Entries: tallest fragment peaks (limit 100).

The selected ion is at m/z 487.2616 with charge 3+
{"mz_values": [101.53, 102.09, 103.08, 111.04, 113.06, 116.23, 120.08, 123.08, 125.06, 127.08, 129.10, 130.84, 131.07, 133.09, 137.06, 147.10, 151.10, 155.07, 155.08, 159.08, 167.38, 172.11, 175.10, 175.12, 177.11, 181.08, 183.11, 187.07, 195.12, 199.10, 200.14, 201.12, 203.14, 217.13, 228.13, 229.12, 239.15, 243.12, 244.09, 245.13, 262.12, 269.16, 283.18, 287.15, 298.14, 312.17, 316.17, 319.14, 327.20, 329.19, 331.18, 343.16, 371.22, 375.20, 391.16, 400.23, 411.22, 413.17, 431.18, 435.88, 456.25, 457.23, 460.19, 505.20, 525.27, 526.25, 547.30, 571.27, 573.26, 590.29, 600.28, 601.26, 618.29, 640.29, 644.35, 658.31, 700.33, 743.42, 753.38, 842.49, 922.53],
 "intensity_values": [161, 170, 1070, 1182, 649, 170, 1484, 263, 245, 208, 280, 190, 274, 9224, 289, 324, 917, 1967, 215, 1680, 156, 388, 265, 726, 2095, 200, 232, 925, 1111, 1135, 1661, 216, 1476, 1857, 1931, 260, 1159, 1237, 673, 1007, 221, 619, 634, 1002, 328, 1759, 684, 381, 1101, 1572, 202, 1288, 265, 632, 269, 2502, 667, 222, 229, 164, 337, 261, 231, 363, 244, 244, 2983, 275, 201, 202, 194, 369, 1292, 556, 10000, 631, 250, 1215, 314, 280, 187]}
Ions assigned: {"175.12": "y1 +R", "329.19": "y3 +PG", "400.23": "y4 +A", "547.30": "y5 +F", "644.35": "y6 +P", "743.42": "y7 +V", "842.49": "y8 +V", "187.07": "b2 +DA", "244.09": "b3 +G", "391.16": "b4 +F", "505.20": "b5 +N", "618.29": "b6 +I", "312.17": "y3-17", "600.28": "b6-18", "601.26": "b6-17", "700.33": "b7-17", "159.08": "a2", "590.29": "a6", "316.17": "internal-PFA", "319.14": "internal-GFN", "327.20": "internal-NIV", "375.20": "internal-FNI", "120.08": "imm(F)"}
Top hit: DAGFNIVVPFAPGR (99%)
Molecular formula: C68H102N18O18; Theoretical neutral mass: 1458.7619 Da; Explained intensity: 42%; Protein match: Catalase-peroxidase (katG, A0AA44WD45); Protein's organism: Verticillium dahliae; Neutral mass: 1458.763 Da; Order taken from the database: D1-A2, P12-G13

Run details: Sample origin: Verticillium dahliae JR2. The sample: strain: JR2; material: mycelium; medium: potato dextrose medium; time: 5 days growth; extract: GFP-Trap pull-down eluate. enzyme=trypsin. Measurements were performed with Q Exactive HF as the instrument. Multiply charged fragments may be listed at their singly charged m/z, since the data were charge-deconvoluted.